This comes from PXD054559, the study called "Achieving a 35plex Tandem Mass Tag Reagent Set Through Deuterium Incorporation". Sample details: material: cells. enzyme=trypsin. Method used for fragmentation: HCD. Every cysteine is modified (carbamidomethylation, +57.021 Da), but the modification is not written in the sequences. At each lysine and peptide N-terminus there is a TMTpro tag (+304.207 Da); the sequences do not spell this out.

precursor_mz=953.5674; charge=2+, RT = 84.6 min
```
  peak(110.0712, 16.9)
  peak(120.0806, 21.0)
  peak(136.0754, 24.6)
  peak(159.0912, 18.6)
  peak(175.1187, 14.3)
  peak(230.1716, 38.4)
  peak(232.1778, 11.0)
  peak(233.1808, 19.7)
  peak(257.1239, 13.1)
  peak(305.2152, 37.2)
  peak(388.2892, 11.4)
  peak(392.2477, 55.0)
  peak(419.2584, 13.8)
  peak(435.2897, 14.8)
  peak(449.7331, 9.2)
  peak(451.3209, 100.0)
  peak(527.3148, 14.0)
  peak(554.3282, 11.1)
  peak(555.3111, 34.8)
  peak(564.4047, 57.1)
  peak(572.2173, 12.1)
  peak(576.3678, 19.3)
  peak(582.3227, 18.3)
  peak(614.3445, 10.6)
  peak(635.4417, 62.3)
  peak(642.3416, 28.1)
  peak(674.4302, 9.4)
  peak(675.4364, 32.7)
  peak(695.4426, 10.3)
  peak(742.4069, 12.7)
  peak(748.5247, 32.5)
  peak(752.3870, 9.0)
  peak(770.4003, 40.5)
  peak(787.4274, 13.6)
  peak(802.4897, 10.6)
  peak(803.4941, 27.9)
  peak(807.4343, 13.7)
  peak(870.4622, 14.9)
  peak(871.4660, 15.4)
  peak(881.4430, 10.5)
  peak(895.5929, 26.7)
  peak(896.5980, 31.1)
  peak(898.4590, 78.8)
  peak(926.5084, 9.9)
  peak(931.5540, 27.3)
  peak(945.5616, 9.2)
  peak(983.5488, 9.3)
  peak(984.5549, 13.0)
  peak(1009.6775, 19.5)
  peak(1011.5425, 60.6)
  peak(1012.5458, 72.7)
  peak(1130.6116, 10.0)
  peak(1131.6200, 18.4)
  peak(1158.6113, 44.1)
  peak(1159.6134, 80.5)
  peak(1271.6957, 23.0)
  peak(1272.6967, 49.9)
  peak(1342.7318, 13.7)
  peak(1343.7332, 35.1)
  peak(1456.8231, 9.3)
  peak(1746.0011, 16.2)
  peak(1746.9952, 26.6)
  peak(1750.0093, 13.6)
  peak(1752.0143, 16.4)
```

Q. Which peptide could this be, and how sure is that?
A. SYSQQLFLALK (0.99)

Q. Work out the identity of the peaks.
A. 120.0806 imm. F, 136.0754 imm. Y, 257.1239 internal QQ, 305.2152 tag ion, 392.2477 b1, 451.3209 y1, 527.3148 a2, 555.3111 b2, 564.4047 y2, 614.3445 a3, 635.4417 y3, 642.3416 b3, 742.4069 a4, 748.5247 y4, 752.3870 b4-H2O, 770.4003 b4, 870.4622 a5, 871.4660 a5 M+1, 895.5929 y5, 898.4590 b5, 983.5488 a6, 1011.5425 b6, 1012.5458 b6 M+1, 1130.6116 a7, 1158.6113 b7, 1271.6957 b8, 1342.7318 b9

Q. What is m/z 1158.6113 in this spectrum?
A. mz=1158.6113; ion=b7; description=the first 7 residues (SYSQQLF), charge 1+